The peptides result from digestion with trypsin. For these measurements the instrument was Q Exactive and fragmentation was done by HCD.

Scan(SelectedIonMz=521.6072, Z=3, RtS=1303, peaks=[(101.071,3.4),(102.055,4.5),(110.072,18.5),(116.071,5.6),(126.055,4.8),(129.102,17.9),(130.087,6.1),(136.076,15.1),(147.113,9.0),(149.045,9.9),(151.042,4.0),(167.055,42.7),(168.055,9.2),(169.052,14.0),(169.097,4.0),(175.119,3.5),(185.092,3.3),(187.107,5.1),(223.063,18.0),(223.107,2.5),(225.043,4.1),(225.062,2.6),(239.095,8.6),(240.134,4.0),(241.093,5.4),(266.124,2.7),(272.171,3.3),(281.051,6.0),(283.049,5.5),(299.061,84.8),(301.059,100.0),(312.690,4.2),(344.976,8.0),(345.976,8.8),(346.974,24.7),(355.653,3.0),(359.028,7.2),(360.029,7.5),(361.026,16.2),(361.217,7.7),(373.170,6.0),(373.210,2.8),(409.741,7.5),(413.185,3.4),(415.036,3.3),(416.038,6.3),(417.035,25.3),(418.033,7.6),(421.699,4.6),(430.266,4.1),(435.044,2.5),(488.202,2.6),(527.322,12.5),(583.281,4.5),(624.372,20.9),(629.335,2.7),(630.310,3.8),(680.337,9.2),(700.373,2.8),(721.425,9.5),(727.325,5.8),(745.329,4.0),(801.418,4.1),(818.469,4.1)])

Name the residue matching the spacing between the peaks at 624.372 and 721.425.
Gap: 97.053 | Match: proline (P) | Residue mass: 97.053

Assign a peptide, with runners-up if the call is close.
- KEDEKDPPPPPSVK	99%

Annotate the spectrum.
102.06 -> immonium E, 129.10 -> y1-H2O, 130.09 -> y1-NH3, 147.11 -> y1, 240.13 -> b2-H2O, 312.69 -> y6++, 361.22 -> y7++, 373.17 -> b3, 409.74 -> y8++, 413.19 -> b7-NH3++, 421.70 -> b7++, 430.27 -> y4, 527.32 -> y5, 624.37 -> y6, 630.31 -> b5, 721.43 -> y7, 727.33 -> b6-H2O

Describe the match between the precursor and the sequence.
The computed m/z is 521.6069; the error is therefore +0.6 ppm.

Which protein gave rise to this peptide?
THO complex subunit 2 (tho2, E2QCS8), residues 376 to 389.

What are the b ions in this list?
b3, b5 and b7.